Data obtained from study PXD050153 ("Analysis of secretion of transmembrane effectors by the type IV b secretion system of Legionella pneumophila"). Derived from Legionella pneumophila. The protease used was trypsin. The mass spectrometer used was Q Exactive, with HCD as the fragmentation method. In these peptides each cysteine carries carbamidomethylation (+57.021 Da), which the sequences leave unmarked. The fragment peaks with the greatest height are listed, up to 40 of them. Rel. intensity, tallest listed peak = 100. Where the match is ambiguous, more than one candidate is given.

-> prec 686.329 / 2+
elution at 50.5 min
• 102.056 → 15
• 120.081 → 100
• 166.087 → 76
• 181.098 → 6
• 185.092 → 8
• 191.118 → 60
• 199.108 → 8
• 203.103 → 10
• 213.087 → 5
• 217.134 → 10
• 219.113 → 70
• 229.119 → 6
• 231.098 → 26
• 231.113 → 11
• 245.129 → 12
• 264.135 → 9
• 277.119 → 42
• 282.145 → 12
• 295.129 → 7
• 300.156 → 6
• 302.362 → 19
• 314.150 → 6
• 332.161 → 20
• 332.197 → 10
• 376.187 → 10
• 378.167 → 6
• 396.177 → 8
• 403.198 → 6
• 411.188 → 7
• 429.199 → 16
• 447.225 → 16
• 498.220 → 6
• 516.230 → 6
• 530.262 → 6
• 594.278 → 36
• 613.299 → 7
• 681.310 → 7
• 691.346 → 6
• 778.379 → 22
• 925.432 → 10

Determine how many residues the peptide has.
12 residues long.

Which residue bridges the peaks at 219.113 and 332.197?
Gap of 113.084 observed, consistent with residue mass 113.084 for leucine or isoleucine (L/I).

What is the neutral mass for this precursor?
M = (m/z − 1.00728) × 2 = 1370.643 Da.

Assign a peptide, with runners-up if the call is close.
AFLDPFSPTTEF
ID confidence: very high, 99%

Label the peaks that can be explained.
immonium E at 102.06; immonium F at 120.08; y1 at 166.09; int PT-H2O at 181.10; int SP at 185.09; a2 at 191.12; int PT at 199.11; int TT at 203.10; int DP at 213.09; int PF-CO at 217.13; b2 at 219.11; int LD at 229.12; int TE at 231.10; int PF at 245.13; y2-H2O at 277.12; int PTT-H2O at 282.15; y2 at 295.13; int PTT at 300.16; int PFS-H2O at 314.15; int PFS at 332.16; b3 at 332.20; int FLD at 376.19; y3-H2O at 378.17; y3 at 396.18; int PTTE at 429.20; b4 at 447.23; int PFSPT at 530.26; y5 at 594.28; y6 at 681.31; b6 at 691.35; b7 at 778.38; y8 at 925.43

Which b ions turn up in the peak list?
b2, b3, b4, b6 and b7.

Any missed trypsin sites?
Zero missed sites.

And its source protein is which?
S49 family peptidase (sppA, A0A378K8U2), residues 201 to 212 (shared; other genes: 5).

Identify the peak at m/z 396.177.
Ion y3 is the peak at m/z 396.177: the last 3 residues (TEF), charge 1+.